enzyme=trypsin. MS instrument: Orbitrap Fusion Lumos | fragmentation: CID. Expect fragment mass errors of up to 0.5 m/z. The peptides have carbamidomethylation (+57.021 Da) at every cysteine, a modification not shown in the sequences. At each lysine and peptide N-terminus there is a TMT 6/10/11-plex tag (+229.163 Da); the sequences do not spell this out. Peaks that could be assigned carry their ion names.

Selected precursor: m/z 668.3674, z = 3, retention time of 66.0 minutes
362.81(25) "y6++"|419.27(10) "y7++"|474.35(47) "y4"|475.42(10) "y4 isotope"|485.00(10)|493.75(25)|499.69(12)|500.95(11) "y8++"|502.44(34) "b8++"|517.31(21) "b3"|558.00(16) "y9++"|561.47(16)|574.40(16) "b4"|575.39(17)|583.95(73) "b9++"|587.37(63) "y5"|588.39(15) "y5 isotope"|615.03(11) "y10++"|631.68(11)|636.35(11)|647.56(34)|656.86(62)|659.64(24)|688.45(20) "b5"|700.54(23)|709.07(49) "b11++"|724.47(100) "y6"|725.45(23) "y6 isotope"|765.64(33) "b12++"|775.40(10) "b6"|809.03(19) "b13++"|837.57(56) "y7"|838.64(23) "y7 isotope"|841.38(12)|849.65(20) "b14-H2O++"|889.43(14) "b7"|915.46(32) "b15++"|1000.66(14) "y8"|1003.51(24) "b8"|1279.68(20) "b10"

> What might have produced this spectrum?
STVGNSNNYLHLSVLR
Reliability: very high

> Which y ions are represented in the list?
y4, y5, y6, y7, y8, y9 and y10.

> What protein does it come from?
Complement C3 (C3, P01024), residues 447 to 462.

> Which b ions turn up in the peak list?
b3, b4, b5, b6, b7, b8, b9, b10, b11, b12, b13 and b15.